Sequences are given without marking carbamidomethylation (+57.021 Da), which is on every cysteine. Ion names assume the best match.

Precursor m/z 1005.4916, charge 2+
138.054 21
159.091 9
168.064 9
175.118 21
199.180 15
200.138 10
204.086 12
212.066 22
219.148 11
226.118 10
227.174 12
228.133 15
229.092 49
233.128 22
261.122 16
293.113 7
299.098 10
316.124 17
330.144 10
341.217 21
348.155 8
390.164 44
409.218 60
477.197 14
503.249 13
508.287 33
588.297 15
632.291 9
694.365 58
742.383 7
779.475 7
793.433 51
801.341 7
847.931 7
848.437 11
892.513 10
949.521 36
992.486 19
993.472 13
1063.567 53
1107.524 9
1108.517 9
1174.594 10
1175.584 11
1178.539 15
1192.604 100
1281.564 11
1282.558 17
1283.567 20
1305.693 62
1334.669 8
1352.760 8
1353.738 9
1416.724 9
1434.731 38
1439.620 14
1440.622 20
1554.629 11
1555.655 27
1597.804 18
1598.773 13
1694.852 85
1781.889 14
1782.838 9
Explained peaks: 175.12 = y1; 409.22 = y3; 508.29 = y4; 694.37 = y5; 793.43 = y6; 949.52 = y8; 1063.57 = y9; 1192.60 = y10; 1305.69 = y11; 1434.73 = y12; 1597.80 = y13; 1694.85 = y14; 847.93 = y14++; 1781.89 = y15; 229.09 = b2; 316.12 = b3; 1174.59 = y10-H2O; 1175.58 = y10-NH3; 588.30 = y10-NH3++; 1416.72 = y12-H2O; 212.07 = b2-NH3; 299.10 = b3-NH3; 801.34 = b7-NH3; 233.13 = internal PY-CO; 261.12 = internal PY; 293.11 = internal YE; 330.14 = internal SPY-H2O; 348.16 = internal SPY; 390.16 = internal PYE; 477.20 = internal SPYE; 503.25 = internal PYEI; 632.29 = internal PYEIE; 159.09 = immonium W; 848.44 = y14++ isotope
Proposed sequence: NNSPYEIENGVVWVSFR (prob. 0.99)
PTMs: none
Molecular formula: C91H132N24O28
Calculated monoisotopic mass: 2008.9643 Da
Precursor error: +2.2 ppm
Explained intensity: 71%
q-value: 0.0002
From protein: Fibrinogen alpha chain (FGA, P02671)
Taxon: Homo sapiens
Neutral mass: 2008.969 Da
Residues the ladder does not order: G10-V11, S15-F16

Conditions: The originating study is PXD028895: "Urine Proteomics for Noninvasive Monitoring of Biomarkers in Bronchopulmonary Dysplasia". Sample: Homo sapiens. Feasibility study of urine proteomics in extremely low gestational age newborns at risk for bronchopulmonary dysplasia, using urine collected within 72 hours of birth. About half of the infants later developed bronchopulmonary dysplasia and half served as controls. Sample details: material: urine; time: within 72 hours of birth; extract: MStern Blotting tryptic digest. Protease for the digest: trypsin. For these measurements the instrument was Q Exactive and fragmentation was done by HCD.